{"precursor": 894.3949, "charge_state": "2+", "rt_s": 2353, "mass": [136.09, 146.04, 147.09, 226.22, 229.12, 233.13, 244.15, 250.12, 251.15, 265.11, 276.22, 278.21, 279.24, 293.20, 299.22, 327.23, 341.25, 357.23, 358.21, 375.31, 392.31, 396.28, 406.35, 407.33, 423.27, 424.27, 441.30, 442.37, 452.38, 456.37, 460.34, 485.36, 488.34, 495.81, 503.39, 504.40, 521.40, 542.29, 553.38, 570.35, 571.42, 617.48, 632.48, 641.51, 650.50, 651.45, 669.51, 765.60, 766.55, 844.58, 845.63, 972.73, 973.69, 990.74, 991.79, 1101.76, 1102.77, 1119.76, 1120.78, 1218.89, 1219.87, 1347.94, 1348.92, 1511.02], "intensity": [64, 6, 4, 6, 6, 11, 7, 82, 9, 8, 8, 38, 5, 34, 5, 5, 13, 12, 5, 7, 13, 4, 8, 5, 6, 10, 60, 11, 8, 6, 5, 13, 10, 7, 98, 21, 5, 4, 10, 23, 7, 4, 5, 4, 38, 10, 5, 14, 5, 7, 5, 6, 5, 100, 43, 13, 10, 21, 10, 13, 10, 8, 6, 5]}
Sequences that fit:
1) NYYEVEPQDFPGSDK	99%
Monoisotopic mass: 1786.7686 Da; Error: +3.7 ppm; Bonds covered: 9 of 14; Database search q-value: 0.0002; Protein: Beta-hexosaminidase subunit beta (HEXB, Q29548); Residues: 436-450; Species: Sus scrofa; Precursor neutral mass: 1786.775 Da; Stretches of unproven order: N1-Y2, P7-Q8, G12-K15
Fragment annotation: y9+ = 990.74; y5+ = 503.39; a2+ = 250.12; Imm-Y = 136.09; b3+ = 441.30; y9+ isotope = 991.79; b2+ = 278.21; y6+ = 650.50; b4+ = 570.35; y10+ = 1119.76; y5+ isotope = 504.40; y7+ = 765.60; y10-H2O+ = 1101.76; y11+ = 1218.89; y5-H2O+ = 485.36; b3+ isotope = 442.37; y10-H2O+ isotope = 1102.77; b4-NH3+ = 553.38; y10+ isotope = 1120.78; b3-NH3+ = 424.27; y11+ isotope = 1219.87; y4+ = 406.35; y12+ = 1347.94; b4+ isotope = 571.42; y2-H2O+ = 244.15; y9++ = 495.81; b3-H2O+ = 423.27; y9-H2O+ = 972.73; y12+ isotope = 1348.92; b5+ = 669.51; y6-H2O+ = 632.48; y13+ = 1511.02; y7+ isotope = 766.55; a5+ = 641.51; a4+ = 542.29

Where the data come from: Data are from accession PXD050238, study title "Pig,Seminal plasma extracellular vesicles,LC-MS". Species: Sus scrofa domesticus. Recorded for this sample: strain: Yorkshire; material: seminal plasma extracellular vesicles; extract: ultracentrifugation-isolated vesicles, urea lysis, FASP trypsin digest. Digestion of the proteins employed trypsin. Peptides were fragmented with HCD and the spectra were recorded on Orbitrap Fusion. The fragment scans are low resolution (about ±0.5 m/z).